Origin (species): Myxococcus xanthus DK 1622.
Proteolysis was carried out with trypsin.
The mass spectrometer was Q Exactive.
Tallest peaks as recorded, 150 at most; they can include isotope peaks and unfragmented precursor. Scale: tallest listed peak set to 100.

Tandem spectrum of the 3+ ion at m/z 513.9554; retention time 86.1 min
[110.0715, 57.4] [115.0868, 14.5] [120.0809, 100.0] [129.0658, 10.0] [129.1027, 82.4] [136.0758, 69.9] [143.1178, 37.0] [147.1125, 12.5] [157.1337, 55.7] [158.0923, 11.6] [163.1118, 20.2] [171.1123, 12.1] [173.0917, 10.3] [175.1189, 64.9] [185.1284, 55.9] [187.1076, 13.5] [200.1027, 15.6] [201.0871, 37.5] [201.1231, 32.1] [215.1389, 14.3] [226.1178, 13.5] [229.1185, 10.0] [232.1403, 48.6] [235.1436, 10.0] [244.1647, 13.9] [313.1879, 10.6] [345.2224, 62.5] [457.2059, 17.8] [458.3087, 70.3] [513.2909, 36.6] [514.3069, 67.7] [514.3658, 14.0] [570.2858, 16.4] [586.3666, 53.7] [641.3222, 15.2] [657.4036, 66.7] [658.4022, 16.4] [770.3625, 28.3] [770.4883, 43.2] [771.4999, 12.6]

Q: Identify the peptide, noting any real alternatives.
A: IAEGAQAELAQLLGR
Conf.: high, 99%

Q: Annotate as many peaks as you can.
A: 175.1189 y1+; 232.1403 y2+; 345.2224 y3+; 458.3087 y4+; 586.3666 y5+; 657.4036 y6+; 770.4883 y7+; 185.1284 b2+; 570.2858 b6+; 641.3222 b7+; 770.3625 b8+; 158.0923 y1-NH3+; 157.1337 a2+; 129.0658 GA internal; 143.1178 LG-CO internal; 171.1123 LG internal; 173.0917 AE-CO internal; 200.1027 AQ internal; 201.0871 AE internal; 313.1879 LAQ internal; 658.4022 y6+ 13C

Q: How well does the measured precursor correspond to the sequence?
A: We calculate m/z 513.9545, so the error is +1.8 ppm.

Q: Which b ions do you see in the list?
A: b2, b6, b7 and b8.